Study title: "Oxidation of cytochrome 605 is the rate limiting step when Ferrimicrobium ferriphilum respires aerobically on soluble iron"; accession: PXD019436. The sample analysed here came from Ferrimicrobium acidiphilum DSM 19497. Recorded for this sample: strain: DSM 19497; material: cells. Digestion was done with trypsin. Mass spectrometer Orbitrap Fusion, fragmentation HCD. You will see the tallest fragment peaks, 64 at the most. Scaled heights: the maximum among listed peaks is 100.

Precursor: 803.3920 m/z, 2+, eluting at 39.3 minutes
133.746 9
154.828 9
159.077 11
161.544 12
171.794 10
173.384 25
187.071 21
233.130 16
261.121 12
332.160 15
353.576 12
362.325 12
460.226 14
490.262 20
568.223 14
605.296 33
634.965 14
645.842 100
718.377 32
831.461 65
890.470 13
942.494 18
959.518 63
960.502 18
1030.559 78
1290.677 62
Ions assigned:
490.262 → y4
605.296 → y5 +D
718.377 → y6 +I
831.461 → y7 +L
959.518 → y8 +Q
1030.559 → y9 +A
1290.677 → y11 +PY
645.842 → y11^2
187.071 → b2 +GE
942.494 → y8-NH3
159.077 → a2
332.160 → internal PYA
460.226 → internal PYAQ
Proposed sequence: GEEPYAQLIDDVTR [high]
Chemical formula: C69H108N18O26 | Theoretical neutral mass: 1604.7682 Da | Mass error: +0.8 ppm | Matched intensity: 75% | Backbone bonds with an ion: 8 of 13 | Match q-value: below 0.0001 | Protein's organism: Ferrimicrobium acidiphilum | Measured neutral mass: 1604.769 Da | Residues the ladder does not order: G1-E2, P4-Y5, D11-R14